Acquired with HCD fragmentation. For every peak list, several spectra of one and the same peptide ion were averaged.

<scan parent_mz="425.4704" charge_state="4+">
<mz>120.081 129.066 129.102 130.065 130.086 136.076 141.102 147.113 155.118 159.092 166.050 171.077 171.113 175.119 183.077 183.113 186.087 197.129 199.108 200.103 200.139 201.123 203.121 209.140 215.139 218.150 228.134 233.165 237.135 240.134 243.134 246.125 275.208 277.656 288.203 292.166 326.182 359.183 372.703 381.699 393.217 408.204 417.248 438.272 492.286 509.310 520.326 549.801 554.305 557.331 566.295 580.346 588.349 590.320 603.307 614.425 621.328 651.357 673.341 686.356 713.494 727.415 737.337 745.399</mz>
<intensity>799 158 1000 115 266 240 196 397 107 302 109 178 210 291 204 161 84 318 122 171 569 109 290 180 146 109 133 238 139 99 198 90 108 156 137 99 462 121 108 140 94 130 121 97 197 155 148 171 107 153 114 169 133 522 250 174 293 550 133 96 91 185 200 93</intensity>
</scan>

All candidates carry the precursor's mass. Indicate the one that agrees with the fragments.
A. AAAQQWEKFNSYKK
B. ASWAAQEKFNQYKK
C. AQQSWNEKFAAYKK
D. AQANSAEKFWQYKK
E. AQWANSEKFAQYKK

C: AQQSWNEKFAAYKK. b and y ions matched in the spectrum: 3 for A, 3 for B, 9 for C, 4 for D and 4 for E.

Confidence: 99%
Identified fragments: y(1) at 147.113; y(2) at 275.208; y(3) at 438.272; y(4) at 509.310; y(5) at 580.346; y(6) at 727.415; y(9)++ at 549.801; y(11)++ at 686.356; b(2) at 200.103; y(1)-H2O at 129.102; y(1)-NH3 at 130.086; y(4)-NH3 at 492.286; b(2)-NH3 at 183.077; F immonium at 120.081; Y immonium at 136.076; W immonium at 159.092